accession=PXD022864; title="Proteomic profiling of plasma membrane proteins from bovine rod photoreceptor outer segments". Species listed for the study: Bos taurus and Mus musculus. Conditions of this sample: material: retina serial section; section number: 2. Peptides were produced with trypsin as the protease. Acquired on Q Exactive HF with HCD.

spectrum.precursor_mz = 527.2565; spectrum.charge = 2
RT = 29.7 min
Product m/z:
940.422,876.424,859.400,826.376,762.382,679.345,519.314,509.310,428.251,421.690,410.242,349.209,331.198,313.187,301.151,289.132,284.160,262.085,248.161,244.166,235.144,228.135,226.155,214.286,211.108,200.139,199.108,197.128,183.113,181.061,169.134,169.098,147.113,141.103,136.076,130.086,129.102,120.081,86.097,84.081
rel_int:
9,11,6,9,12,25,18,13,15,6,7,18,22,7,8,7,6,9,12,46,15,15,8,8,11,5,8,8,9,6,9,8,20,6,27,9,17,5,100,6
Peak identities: 147.113 (y1+) | 248.161 (y2+) | 349.209 (y3+) | 519.314 (y5+) | 679.345 (y6+) | 826.376 (y7+) | 940.422 (y8+) | 228.135 (b2+) | 129.102 (y1-H2O+) | 130.086 (y1-NH3+) | 331.198 (y3-H2O+) | 762.382 (y7-CH4SO+) | 876.424 (y8-CH4SO+) | 211.108 (b2-NH3+) | 200.139 (a2+) | 262.085 (int. NM[Oxidation]) | 84.081 (immonium K-NH3) | 86.097 (immonium L/I)
Peptide candidates: {"INM[Oxidation]C[Carbamidomethyl]GLTTK": "confident, 99%"}
Theoretical neutral mass: 1052.4995 Da | Mass error: -1.0 ppm | Share of listed intensity explained: 58% | Bonds covered: 7 of 8 | Observed mass: 1052.498 Da